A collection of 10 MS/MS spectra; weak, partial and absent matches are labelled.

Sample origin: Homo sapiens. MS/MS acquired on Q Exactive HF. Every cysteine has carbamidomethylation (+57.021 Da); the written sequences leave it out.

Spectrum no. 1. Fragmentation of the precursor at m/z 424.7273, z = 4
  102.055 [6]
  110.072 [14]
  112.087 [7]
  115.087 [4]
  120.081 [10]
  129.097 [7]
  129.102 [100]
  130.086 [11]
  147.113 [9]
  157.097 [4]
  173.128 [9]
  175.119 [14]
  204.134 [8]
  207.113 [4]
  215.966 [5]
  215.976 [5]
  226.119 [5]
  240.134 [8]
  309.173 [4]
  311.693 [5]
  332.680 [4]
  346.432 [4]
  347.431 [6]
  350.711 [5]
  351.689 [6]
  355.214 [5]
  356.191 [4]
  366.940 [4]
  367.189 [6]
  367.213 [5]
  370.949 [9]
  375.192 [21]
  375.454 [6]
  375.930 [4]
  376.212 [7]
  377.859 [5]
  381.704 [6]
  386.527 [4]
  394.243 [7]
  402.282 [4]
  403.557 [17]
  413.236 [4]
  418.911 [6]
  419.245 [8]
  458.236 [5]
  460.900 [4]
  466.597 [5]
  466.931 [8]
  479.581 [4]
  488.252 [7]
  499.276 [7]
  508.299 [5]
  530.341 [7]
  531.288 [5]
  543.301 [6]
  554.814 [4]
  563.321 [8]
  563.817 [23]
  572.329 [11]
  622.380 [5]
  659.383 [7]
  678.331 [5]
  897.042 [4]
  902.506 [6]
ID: no confident match

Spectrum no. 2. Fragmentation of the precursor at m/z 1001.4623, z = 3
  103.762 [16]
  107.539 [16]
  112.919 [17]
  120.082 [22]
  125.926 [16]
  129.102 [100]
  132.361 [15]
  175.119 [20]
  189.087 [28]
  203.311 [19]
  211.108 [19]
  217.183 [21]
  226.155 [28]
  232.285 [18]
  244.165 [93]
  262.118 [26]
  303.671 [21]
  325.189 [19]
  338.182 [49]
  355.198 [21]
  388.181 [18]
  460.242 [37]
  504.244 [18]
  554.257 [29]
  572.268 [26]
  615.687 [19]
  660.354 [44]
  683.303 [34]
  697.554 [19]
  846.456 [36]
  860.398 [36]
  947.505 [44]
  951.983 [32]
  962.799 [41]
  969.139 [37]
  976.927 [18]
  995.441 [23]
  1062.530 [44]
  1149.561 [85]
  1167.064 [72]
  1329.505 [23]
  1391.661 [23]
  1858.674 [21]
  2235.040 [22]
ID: no confident match

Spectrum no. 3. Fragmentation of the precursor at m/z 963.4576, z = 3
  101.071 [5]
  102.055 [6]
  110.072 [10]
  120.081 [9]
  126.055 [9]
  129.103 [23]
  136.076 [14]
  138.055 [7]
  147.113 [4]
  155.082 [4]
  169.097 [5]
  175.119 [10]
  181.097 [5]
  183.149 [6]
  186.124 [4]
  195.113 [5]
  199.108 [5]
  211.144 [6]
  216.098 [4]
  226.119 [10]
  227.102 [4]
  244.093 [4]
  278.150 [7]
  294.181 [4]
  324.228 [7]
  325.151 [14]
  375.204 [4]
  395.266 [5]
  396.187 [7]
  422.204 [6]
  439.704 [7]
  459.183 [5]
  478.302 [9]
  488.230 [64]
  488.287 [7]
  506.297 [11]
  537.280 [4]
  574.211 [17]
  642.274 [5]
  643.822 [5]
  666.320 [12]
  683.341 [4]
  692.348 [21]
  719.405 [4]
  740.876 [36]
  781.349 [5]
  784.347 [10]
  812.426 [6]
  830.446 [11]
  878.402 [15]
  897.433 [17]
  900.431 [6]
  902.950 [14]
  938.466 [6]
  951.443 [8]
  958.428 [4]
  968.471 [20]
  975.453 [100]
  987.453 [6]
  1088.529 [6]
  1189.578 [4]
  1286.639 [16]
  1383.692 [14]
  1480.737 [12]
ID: no confident match

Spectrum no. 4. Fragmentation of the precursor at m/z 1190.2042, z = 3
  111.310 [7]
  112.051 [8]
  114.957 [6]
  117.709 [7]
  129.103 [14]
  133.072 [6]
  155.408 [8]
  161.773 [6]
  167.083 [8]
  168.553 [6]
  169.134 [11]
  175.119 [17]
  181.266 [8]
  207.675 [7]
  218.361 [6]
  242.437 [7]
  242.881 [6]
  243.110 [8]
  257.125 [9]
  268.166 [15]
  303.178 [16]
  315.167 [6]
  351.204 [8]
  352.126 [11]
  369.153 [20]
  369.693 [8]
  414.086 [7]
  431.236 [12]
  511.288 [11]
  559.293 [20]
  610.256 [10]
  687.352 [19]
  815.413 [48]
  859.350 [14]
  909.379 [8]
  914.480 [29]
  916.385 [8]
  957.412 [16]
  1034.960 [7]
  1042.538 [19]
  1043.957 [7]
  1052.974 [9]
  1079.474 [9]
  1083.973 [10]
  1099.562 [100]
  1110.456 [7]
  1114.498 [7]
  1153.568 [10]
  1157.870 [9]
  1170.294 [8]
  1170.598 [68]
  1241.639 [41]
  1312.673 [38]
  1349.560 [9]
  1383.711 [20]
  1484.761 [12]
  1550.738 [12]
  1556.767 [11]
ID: no confident match

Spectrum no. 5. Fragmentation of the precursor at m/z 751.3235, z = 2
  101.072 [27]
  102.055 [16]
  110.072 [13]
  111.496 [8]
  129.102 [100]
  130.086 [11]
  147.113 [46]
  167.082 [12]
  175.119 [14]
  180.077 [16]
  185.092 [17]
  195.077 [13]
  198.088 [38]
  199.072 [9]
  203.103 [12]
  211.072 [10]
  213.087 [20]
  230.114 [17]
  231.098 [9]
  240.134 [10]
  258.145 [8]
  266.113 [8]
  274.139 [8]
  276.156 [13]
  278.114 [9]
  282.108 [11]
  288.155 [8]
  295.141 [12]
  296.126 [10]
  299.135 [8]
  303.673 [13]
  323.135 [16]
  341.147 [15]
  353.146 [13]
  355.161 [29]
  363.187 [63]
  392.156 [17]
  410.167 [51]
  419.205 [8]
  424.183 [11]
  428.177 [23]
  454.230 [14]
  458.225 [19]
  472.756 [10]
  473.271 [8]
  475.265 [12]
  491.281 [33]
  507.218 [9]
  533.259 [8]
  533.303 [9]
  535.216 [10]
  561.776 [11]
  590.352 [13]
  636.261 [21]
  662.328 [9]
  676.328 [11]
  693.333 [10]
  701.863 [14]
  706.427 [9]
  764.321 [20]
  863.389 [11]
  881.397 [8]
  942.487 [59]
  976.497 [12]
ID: no reliable match

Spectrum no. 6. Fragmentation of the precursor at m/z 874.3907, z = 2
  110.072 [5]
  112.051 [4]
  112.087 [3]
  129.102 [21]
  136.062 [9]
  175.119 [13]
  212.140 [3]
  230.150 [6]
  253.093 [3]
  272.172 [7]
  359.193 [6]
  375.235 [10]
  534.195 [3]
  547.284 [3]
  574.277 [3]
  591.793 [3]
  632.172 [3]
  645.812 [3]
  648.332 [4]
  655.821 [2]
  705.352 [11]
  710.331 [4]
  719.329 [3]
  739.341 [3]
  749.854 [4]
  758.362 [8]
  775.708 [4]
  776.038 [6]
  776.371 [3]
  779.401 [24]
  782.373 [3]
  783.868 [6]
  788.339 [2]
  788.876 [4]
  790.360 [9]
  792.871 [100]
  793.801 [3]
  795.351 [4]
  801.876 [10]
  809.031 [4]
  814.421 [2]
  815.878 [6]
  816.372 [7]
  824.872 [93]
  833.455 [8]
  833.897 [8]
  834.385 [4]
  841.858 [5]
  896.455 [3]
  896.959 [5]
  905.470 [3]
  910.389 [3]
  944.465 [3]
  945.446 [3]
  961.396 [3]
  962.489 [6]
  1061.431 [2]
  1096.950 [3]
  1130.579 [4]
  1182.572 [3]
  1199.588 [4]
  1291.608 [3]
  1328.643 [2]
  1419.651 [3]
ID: no reliable match

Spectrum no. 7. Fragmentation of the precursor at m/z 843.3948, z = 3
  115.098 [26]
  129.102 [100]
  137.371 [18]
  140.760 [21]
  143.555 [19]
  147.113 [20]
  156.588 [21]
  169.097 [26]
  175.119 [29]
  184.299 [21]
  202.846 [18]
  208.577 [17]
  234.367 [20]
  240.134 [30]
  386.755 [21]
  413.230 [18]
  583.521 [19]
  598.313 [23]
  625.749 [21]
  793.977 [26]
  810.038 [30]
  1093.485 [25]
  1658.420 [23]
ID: unassigned

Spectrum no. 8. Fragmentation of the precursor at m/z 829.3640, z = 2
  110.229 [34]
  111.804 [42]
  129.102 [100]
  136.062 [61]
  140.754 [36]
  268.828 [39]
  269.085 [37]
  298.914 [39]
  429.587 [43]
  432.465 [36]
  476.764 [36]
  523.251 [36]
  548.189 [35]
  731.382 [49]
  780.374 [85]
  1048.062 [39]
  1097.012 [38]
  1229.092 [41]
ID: no peptide assigned

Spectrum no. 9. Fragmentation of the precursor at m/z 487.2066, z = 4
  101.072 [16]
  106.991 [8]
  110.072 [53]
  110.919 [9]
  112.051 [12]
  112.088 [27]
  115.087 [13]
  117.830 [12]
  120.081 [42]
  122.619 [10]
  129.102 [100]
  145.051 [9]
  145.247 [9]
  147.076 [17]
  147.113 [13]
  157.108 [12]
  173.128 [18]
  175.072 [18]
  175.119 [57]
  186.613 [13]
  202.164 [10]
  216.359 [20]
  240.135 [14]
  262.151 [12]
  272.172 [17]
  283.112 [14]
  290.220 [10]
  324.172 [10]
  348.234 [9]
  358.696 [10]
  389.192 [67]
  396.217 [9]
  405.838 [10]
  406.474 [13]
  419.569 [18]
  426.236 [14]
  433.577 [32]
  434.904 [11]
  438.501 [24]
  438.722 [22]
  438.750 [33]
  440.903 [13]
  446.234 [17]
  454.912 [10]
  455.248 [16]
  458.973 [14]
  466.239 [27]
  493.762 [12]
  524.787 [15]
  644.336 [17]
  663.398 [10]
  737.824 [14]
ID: no peptide assigned

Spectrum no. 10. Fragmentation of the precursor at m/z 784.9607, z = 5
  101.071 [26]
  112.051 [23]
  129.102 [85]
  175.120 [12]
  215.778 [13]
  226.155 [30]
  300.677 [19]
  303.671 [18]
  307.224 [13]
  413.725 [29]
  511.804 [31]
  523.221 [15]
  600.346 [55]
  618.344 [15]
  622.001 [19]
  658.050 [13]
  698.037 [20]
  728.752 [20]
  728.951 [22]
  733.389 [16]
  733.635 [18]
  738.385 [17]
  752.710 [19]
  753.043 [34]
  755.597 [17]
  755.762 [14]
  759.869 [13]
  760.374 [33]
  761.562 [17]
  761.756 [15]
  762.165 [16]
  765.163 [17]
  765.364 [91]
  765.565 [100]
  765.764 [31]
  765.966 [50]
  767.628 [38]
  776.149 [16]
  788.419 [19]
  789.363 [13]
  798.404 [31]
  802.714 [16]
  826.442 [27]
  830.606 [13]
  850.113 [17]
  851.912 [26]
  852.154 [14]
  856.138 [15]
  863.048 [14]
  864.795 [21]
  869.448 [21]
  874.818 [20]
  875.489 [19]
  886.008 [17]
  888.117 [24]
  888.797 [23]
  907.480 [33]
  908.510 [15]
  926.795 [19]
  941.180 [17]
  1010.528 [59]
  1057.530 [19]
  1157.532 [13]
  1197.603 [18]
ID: no confident match